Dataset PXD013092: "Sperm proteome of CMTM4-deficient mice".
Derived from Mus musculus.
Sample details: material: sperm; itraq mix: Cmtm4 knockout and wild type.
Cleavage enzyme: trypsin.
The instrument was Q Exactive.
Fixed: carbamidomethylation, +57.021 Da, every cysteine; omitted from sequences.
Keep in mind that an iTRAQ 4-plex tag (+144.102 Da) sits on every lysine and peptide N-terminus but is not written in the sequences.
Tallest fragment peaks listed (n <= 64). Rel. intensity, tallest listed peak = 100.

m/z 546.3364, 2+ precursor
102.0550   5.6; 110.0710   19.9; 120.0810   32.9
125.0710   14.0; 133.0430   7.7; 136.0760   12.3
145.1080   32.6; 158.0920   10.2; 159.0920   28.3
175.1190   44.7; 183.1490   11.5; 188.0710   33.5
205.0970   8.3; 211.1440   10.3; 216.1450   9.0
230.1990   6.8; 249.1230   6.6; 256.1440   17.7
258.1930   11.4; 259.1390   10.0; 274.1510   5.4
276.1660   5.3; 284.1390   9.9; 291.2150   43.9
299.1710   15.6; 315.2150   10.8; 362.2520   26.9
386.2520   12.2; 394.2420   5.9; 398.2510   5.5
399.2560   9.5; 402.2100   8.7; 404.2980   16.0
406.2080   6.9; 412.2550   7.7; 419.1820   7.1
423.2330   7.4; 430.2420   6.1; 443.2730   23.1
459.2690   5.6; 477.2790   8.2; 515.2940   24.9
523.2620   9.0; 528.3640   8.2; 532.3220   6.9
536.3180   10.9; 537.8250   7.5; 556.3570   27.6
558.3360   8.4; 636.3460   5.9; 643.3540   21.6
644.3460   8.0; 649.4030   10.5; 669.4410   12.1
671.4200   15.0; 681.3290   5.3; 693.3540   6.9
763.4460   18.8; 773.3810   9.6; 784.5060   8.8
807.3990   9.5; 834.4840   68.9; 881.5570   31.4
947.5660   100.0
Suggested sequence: LANILFTR
Certainty: favoured, 70%
Next best: LANLLFTR [outside chance, 30%]
The sequence fits with Ile and with Leu.
Measured neutral mass: 1090.658 Da
Peak annotations for the leading candidate:
  175.1190 y1 +R
  276.1660 y2 +T
  423.2330 y3 +F
  536.3180 y4 +L
  649.4030 y5 +I
  763.4460 y6 +N
  834.4840 y7 +A
  258.1930 b1 +L
  443.2730 b3 +AN
  556.3570 b4 +I
  669.4410 b5 +L
  158.0920 y1-NH3
  259.1390 y2-NH3
  406.2080 y3-NH3
  230.1990 a1
  528.3640 a4
  537.8250 precursor-NH3²⁺
  299.1710 internal-ANI
  412.2550 internal-ANIL
  120.0810 immonium F
  145.1080 intact tag